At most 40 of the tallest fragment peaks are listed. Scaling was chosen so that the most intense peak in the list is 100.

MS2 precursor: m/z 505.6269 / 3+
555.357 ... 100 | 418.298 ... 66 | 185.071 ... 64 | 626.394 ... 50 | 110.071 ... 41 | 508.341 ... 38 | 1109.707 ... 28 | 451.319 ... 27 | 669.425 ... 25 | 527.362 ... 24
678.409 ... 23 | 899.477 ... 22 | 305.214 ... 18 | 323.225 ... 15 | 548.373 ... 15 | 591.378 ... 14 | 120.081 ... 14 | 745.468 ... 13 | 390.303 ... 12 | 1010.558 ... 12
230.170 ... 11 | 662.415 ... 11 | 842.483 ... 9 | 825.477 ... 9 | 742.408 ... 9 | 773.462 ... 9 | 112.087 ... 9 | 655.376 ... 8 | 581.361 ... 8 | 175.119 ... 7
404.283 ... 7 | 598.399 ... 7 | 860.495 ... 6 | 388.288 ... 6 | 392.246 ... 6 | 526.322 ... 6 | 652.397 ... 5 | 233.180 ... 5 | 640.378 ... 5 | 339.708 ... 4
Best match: (tmtpro)-LHAFSM(ox)GK(tmtpro)
Certainty: firm, 99%
Mods: a TMTpro tag on the N-terminus, oxidation on M6 and a TMTpro tag on K8
Elemental formula: C56[13C]14H113N13[15N]4O17S
Share of listed intensity explained: 65%
Cleavages seen: 7 of 7
Source protein: Mannose-binding protein A (Mbl1, P39039)
Location: 116-123
Protein's organism: Mus musculus
Order taken from the database: none
Annotation:
555.357 ... 100 b(2) | 418.298 ... 66 b(1) | 185.071 ... 64 ? | 626.394 ... 50 b(3) | 110.071 ... 41 H immonium | 508.341 ... 38 y(2) | 1109.707 ... 28 ? | 451.319 ... 27 y(1) | 669.425 ... 25 ? | 527.362 ... 24 a(2)
678.409 ... 23 y(4)-CH4SO | 899.477 ... 22 ? | 305.214 ... 18 tag ion | 323.225 ... 15 ? | 548.373 ... 15 ? | 591.378 ... 14 y(3)-CH4SO | 120.081 ... 14 F immonium | 745.468 ... 13 a(4) | 390.303 ... 12 a(1) | 1010.558 ... 12 ?
230.170 ... 11 ? | 662.415 ... 11 ? | 842.483 ... 9 b(5)-H2O | 825.477 ... 9 y(5)-CH4SO | 742.408 ... 9 y(4) | 773.462 ... 9 b(4) | 112.087 ... 9 ? | 655.376 ... 8 y(3) | 581.361 ... 8 ? | 175.119 ... 7 ?
404.283 ... 7 ? | 598.399 ... 7 a(3) | 860.495 ... 6 b(5) | 388.288 ... 6 ? | 392.246 ... 6 ? | 526.322 ... 6 ? | 652.397 ... 5 ? | 233.180 ... 5 ? | 640.378 ... 5 ? | 339.708 ... 4 ?

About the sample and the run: Sample species: Mus musculus. Sample details: strain: C57BL/6J; genotype: wild type; mixed in run: ages 6, 15, 24 and 30 months. Peptides were produced with trypsin as the protease. Measurements were performed with Orbitrap Fusion Lumos as the instrument.